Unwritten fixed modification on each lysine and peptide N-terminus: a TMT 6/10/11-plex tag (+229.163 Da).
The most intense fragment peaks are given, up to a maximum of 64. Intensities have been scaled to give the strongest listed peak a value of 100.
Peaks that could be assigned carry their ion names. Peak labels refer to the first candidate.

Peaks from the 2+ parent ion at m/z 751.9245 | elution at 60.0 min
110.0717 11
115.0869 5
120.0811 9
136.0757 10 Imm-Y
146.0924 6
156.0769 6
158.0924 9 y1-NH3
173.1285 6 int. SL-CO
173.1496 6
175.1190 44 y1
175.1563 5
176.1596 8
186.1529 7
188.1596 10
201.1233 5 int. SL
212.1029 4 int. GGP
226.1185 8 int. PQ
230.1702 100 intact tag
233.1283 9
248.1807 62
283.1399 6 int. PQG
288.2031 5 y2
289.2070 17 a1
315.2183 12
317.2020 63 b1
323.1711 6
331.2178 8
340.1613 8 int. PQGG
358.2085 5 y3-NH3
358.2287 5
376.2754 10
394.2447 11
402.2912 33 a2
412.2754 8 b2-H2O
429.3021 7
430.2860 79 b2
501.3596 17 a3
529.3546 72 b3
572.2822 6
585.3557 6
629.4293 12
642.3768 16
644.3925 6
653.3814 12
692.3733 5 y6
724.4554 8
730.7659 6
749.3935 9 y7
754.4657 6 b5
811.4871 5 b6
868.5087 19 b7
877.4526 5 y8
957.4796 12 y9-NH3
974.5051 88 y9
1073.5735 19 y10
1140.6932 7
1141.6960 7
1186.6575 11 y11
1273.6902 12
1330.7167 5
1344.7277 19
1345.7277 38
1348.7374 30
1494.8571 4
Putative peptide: SIVPQGGPYSLR (99%)
Mods: only the fixed ones
Precursor mass error: -7.4 ppm
Intensity explained: 63%
Protein's organism: Equus caballus
Observed mass: 1501.834 Da
Order not fixed by the main ion series: P8-S10

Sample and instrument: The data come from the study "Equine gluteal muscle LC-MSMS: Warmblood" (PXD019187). Sample origin: Equus caballus. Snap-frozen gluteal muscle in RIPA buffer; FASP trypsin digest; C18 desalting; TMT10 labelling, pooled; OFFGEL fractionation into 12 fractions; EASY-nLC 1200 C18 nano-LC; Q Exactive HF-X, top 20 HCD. Recorded for this sample: strain: Warmblood; material: gluteus medius muscle; mixed groups: myofibrillar myopathy and control horses in one TMT10 set; extract: RIPA buffer protein extract, tryptic peptides. Enzymatic digestion was performed using trypsin.